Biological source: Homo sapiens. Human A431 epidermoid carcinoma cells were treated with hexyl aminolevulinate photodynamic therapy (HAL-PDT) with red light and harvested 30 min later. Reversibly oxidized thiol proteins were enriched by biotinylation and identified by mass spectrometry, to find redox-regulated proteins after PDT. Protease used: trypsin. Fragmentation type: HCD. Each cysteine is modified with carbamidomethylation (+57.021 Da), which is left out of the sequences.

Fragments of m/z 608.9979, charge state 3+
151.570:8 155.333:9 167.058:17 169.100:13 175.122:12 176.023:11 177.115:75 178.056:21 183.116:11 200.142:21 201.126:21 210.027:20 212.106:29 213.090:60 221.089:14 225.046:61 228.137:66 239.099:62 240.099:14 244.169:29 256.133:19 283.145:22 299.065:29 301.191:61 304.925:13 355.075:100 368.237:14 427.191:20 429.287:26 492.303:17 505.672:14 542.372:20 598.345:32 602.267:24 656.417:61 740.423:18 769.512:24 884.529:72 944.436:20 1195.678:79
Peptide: APKVSM(+15.99)PDVDLNLKGPK 99%
Elemental formula: C80H137N21O25S
Intensity explained: 33%
Precursor neutral mass: 1823.972 Da
Ion assignments:
* 169.100 = b2
* 244.169 = y2
* 301.191 = y3
* 429.287 = y4
* 492.303 = y9^2
* 542.372 = y5
* 598.345 = y11^2
* 656.417 = y6
* 884.529 = y8
* 1195.678 = y11